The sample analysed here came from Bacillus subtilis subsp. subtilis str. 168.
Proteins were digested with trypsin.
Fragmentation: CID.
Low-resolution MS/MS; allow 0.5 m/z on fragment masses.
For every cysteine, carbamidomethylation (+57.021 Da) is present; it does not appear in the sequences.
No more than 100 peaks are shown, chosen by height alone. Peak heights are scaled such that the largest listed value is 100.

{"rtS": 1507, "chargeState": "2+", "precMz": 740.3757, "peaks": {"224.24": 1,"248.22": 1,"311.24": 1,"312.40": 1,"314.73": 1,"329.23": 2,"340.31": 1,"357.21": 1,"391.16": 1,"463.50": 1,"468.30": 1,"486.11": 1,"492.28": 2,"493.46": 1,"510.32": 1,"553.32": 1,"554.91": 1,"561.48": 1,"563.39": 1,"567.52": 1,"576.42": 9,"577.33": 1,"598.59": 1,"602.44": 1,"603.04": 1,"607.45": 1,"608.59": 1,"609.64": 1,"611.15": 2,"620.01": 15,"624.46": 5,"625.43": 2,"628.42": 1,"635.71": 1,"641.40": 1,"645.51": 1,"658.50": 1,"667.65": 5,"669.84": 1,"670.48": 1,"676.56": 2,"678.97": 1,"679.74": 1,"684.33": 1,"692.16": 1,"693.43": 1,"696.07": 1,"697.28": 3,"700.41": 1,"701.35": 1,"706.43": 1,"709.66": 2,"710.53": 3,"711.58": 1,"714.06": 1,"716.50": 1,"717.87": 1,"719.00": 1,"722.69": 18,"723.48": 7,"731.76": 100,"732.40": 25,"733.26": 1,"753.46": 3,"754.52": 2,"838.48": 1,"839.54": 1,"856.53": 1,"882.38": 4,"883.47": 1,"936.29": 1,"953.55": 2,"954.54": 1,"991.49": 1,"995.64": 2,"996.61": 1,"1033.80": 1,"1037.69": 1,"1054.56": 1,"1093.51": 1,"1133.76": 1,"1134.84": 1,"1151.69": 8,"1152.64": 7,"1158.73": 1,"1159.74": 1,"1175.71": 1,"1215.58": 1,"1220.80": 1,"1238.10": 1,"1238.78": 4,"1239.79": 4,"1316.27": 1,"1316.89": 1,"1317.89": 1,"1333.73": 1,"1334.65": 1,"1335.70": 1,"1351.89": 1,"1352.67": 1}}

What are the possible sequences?
QLSPTAEERYGTK [very high]

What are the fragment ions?
576.42 = y10^2+, 620.01 = y11^2+, 624.46 = y5, 625.43 = y5 isotope, 710.53 = b7-17, 711.58 = b7-17 isotope, 731.76 = prec-18^2+, 753.46 = y6, 882.38 = y7, 883.47 = y7 isotope, 1151.69 = y10, 1152.64 = y10 isotope, 1238.78 = y11, 1239.79 = y11 isotope

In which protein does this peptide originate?
Dihydrolipoyllysine-residue acetyltransferase component of acetoin cleaving system (acoC, O31550), residues 214 to 226.

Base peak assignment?
That's prec-18^2+ at m/z 731.76, in other words the whole peptide after loss of water.

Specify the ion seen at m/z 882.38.
m/z 882.38: y7, the last 7 residues (EERYGTK), charge 1+.

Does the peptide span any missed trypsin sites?
It contains 1, located after R9.